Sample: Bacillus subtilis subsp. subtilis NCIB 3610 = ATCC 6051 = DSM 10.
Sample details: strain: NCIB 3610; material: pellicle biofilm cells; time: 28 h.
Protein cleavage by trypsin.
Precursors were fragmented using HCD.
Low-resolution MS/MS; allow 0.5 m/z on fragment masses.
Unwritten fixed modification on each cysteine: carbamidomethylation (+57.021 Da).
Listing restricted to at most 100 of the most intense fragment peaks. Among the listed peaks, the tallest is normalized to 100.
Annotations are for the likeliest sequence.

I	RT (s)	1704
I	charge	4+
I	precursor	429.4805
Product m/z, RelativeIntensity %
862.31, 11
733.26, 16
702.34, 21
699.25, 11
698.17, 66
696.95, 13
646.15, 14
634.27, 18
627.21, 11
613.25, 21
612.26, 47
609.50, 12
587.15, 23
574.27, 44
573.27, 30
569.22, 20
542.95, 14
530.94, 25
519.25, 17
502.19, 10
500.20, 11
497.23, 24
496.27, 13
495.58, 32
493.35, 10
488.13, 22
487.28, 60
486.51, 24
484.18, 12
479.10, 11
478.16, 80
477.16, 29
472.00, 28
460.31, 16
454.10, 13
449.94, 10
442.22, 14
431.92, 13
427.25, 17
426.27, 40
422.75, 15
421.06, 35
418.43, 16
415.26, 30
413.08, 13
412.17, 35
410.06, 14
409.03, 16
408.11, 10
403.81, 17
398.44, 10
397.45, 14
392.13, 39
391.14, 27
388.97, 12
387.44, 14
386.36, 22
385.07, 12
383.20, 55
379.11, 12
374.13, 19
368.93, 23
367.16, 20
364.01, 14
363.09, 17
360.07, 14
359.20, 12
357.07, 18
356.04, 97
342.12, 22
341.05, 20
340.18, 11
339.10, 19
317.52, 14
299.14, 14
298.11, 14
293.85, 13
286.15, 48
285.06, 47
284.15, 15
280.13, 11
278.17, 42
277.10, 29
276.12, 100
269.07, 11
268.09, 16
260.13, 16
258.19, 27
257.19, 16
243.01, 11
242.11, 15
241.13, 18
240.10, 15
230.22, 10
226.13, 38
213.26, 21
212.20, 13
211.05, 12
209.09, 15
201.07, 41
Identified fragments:
276.12 y2+
391.14 y3+
519.25 y4+
634.27 y5+
733.26 y6+
862.31 y7+
431.92 y7++
495.58 y8++
226.13 b2+
426.27 b4+
497.23 b5+
612.26 b6+
374.13 y3-NH3+
502.19 y4-NH3+
209.09 b2-NH3+
285.06 a3+
613.25 b6+ isotope
Potential peptides: {"KPSLADIQEVDKDTR": "99%"}
Chemical formula: C72H123N21O27
Explained intensity: 22%
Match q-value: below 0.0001